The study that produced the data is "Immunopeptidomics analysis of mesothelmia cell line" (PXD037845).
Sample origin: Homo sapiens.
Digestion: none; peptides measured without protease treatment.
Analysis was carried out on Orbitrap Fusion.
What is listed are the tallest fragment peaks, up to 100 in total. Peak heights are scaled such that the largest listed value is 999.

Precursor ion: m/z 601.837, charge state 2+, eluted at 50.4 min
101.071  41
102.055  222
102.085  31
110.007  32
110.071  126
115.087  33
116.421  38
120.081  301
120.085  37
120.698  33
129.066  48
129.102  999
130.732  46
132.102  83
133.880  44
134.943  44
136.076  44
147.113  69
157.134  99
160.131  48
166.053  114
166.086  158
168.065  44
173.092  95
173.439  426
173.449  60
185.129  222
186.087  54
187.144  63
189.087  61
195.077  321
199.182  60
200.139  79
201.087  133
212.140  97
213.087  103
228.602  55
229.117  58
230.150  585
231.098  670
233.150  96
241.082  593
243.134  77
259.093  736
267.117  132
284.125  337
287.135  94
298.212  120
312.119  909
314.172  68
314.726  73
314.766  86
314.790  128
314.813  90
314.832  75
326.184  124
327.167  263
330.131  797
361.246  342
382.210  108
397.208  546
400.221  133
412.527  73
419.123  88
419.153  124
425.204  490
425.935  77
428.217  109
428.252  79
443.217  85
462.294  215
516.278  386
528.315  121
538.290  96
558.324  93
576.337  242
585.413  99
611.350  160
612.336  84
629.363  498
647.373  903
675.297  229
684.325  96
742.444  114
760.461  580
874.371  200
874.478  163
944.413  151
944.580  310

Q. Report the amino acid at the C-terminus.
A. That is leucine or isoleucine (L/I).

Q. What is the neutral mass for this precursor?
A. (m/z − 1.00728) × 2 = 1201.659 Da.

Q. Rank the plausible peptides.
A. EEALLANTKTL
P(correct): 99%

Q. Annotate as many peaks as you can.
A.
102.055	a1
132.102	y1
157.134	int AL-CO
173.092	int EA-CO
185.129	int AL
186.087	int AN
201.087	int EA
212.140	int TK-H2O
230.150	int TK
231.098	a2
233.150	y2
241.082	b2-H2O
259.093	b2
287.135	int ANT
298.212	int ALL
312.119	b3-H2O
314.172	int EAL
330.131	b3
361.246	y3
400.221	int LANT
425.204	b4-H2O
443.217	b4
462.294	y4
528.315	y10-H2O^2
538.290	b5-H2O
558.324	y5-H2O
576.337	y5
629.363	y6-H2O
647.373	y6
742.444	y7-H2O
760.461	y7
944.580	y9